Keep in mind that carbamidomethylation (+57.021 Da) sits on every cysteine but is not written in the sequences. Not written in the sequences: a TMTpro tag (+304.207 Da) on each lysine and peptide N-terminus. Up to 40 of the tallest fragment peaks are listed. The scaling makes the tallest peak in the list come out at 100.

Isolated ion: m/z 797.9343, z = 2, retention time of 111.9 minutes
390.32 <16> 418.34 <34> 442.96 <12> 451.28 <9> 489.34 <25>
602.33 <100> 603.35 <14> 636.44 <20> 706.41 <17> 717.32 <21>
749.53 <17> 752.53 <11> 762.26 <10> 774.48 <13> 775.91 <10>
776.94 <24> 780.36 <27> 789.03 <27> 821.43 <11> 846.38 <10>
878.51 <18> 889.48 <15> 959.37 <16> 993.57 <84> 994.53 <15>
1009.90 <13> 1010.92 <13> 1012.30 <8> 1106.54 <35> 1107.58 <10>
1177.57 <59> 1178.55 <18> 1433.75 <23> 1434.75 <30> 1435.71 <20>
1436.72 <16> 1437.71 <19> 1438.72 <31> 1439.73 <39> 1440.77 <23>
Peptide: LAFIEDLCGPR
Confidence: very strong
Mods: only the fixed ones
Chemical formula: C65[13C]7H116N16[15N]2O20S
Cleavages seen: 6 of 10
Protein: Extracellular matrix protein 1 (Ecm1, Q62894)
Location: 488-498
Measured neutral mass: 1593.854 Da
Fragment ions: 390.32 -> a1; 418.34 -> b1; 489.34 -> b2; 602.33 -> y5; 603.35 -> y5 iso1; 636.44 -> b3; 717.32 -> y6; 749.53 -> b4; 789.03 -> precursor-H2O^2+; 846.38 -> y7; 878.51 -> b5; 959.37 -> y8; 993.57 -> b6; 994.53 -> b6 iso1; 1106.54 -> y9; 1107.58 -> y9 iso1; 1177.57 -> y10; 1178.55 -> y10 iso1

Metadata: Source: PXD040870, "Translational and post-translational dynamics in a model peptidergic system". Derived from Rattus norvegicus. Recorded for this sample: strain: Sprague Dawley; material: supraoptic nucleus (neuronal cell bodies); group: treatments mixed within TMT plex: control and 48 h water deprivation; fraction: 13. The digesting enzyme was trypsin. The instrument in this experiment was Orbitrap Fusion Lumos; ions were fragmented by CID. Fragments were measured at unit resolution, so match them within 0.5 m/z.